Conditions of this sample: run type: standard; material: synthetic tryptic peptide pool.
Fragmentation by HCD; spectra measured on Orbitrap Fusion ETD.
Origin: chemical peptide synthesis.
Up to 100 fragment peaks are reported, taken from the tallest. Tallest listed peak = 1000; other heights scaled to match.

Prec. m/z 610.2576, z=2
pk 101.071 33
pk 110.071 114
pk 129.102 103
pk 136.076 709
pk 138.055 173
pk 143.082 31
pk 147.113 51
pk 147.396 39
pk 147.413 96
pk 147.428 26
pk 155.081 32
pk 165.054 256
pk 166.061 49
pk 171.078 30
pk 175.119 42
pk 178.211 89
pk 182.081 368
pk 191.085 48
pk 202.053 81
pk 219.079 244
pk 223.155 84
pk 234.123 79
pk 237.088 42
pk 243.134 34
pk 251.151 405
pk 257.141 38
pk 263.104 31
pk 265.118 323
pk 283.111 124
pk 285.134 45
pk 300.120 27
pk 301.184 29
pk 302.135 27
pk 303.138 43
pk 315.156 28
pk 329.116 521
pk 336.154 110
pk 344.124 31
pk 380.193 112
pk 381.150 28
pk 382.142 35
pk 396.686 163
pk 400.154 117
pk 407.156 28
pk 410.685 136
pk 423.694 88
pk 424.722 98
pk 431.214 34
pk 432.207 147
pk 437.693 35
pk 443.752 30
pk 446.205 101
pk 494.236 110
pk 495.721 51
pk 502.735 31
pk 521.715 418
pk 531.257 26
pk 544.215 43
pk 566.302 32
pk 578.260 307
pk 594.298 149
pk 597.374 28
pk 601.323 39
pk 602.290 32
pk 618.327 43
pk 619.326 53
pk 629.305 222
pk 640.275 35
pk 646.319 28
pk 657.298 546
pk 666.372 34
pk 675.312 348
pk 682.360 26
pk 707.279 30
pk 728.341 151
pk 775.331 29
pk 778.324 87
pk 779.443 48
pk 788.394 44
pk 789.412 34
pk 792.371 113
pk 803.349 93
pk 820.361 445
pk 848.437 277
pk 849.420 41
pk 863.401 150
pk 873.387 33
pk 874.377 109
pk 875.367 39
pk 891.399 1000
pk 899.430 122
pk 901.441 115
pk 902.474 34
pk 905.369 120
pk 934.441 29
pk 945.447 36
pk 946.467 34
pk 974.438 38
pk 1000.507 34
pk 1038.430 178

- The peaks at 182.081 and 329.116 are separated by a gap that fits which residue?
  The gap comes to 147.035. The residue that fits is methionine (M) with oxidation, residue mass 147.035.

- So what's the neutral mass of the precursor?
  1218.501 Da [(m/z − 1.00728) × 2].

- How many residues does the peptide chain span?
  9 residues.

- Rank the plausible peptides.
    LHENYYAM[+15.9949]Y - firm

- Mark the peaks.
  m/z 110.071: imm H
m/z 136.076: imm Y
m/z 182.081: y1
m/z 191.085: int AM[+15.9949]-CO
m/z 219.079: int AM[+15.9949]
m/z 223.155: a2
m/z 251.151: b2
m/z 265.118: y2-CH4SO
m/z 329.116: y2
m/z 336.154: y3-CH4SO
m/z 380.193: b3
m/z 381.150: int HEN
m/z 382.142: y3-H2O
m/z 400.154: y3
m/z 407.156: int ENY
m/z 410.685: b6^2+
m/z 437.693: b7-NH3^2+
m/z 446.205: b7^2+
m/z 494.236: b4
m/z 544.215: int HENY
m/z 578.260: prec-CH4SO^2+
m/z 629.305: a5
m/z 640.275: b5-NH3
m/z 657.298: b5
m/z 792.371: a6
m/z 820.361: b6
m/z 863.401: a7
m/z 873.387: b7-H2O
m/z 874.377: b7-NH3
m/z 875.367: b7-NH3 M+1
m/z 891.399: b7
m/z 905.369: y7-CH4SO
m/z 974.438: b8-CH4SO
m/z 1038.430: b8

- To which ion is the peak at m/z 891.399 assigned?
  The peak at m/z 891.399 comes from b7, that is, the first 7 residues (LHENYYA), charge 1+.

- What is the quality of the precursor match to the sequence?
  Calculated m/z 610.2581 implies an error of -0.7 ppm.

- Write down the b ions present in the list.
  b2, b3, b4, b5, b6, b7 and b8.

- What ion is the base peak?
  Ion b7 is the peak at m/z 891.399: the first 7 residues (LHENYYA), charge 1+.